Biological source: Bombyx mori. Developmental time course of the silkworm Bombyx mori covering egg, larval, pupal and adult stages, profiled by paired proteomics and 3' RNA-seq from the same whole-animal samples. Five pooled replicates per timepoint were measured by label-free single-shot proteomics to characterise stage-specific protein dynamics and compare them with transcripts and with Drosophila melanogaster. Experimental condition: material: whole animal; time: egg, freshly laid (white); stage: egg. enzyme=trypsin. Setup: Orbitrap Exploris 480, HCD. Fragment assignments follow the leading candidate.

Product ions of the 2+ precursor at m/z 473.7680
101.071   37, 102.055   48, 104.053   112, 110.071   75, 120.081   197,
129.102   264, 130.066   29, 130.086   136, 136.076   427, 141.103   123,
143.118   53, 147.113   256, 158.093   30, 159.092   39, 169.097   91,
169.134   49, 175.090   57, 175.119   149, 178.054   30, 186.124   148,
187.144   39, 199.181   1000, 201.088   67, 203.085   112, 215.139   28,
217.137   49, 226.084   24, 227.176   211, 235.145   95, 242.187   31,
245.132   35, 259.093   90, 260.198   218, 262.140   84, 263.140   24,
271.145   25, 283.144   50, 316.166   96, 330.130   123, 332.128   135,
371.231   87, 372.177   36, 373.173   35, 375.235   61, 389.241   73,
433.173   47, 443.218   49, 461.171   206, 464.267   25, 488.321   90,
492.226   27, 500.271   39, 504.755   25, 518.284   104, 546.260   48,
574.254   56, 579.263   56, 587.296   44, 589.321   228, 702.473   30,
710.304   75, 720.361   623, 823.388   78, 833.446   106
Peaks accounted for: 147.11 (y1), 260.20 (y2), 389.24 (y3), 518.28 (y4), 589.32 (y5), 720.36 (y6), 833.45 (y7), 227.18 (b2), 129.10 (y1-H2O), 130.09 (y1-NH3), 242.19 (y2-H2O), 371.23 (y3-H2O), 500.27 (y4-H2O), 199.18 (a2), 175.09 (int(MA-CO)), 201.09 (int(AE)), 203.09 (int(MA)), 217.14 (int(IM-CO)), 245.13 (int(IM)), 259.09 (int(EE)), 330.13 (int(AEE)), 332.13 (int(MAE)), 372.18 (int(EEL)), 443.22 (int(AEEL)), 461.17 (int(MAEE)), 102.06 (immonium E), 104.05 (immonium M)
Best hit: LIMAEELK (confidence 99%)
Molecular formula: C42H75N9O13S
Theoretical neutral mass: 945.5205 Da
Bonds covered: 7 of 7
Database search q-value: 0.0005
Species: Bombyx mori
Residues whose order the peaks leave open: none